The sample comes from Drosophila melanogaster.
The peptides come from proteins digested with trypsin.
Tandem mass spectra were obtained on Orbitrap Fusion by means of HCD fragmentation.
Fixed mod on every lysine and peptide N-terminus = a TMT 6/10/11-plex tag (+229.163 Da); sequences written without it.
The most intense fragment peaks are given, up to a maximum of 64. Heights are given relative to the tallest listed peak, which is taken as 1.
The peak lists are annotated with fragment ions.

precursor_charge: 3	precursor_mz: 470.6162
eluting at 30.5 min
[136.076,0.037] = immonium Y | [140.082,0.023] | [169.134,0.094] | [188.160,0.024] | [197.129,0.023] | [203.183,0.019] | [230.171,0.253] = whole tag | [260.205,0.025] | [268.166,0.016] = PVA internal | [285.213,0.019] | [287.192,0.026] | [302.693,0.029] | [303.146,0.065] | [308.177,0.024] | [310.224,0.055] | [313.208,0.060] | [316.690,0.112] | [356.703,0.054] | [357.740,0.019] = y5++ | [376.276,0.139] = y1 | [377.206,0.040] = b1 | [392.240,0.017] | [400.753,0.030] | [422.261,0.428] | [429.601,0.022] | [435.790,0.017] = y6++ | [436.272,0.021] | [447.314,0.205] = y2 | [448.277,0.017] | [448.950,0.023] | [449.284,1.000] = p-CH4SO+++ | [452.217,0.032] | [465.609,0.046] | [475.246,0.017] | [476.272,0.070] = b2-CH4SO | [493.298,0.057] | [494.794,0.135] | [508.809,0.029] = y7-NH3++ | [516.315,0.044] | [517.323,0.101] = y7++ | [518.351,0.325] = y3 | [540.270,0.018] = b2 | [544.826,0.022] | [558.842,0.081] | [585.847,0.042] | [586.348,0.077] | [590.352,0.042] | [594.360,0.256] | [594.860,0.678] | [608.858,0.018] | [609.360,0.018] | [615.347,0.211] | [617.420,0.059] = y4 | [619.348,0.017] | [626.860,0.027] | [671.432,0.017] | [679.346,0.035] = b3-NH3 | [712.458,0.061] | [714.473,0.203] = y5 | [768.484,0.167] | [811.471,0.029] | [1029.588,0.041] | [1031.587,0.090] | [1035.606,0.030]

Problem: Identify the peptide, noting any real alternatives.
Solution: M[+15.9949]YRPVAAK (confidence 99%)

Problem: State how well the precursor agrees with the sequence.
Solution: Theoretical m/z 470.6162; mass error +0.1 ppm.